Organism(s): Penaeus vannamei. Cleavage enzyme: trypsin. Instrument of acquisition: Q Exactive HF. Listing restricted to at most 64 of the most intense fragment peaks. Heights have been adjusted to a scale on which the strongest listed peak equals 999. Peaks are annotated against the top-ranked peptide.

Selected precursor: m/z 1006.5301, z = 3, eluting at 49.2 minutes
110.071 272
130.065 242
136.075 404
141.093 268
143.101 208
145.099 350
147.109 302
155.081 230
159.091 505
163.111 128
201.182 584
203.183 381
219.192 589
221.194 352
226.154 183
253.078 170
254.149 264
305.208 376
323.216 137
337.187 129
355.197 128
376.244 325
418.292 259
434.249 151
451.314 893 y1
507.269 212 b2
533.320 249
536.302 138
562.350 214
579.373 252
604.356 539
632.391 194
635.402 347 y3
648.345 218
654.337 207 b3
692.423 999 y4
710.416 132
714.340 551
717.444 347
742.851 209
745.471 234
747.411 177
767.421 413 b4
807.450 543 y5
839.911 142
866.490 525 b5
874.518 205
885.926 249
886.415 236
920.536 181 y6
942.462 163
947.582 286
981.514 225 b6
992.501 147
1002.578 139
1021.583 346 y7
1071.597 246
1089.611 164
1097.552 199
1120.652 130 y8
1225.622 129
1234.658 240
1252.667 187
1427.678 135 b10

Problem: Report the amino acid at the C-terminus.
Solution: K, that is, lysine.

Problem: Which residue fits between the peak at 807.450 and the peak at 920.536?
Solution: Measured gap 113.086 versus residue mass 113.084: a match to leucine or isoleucine (L/I).

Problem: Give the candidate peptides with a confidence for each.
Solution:
  [+304.2054]-SDFIVDTC[+57.0215]NAGAGTLAVTIDGPSK[+304.2054] (99%)

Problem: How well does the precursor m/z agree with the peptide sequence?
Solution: The mass error is +1.6 ppm, as the calculated m/z is 1006.5285.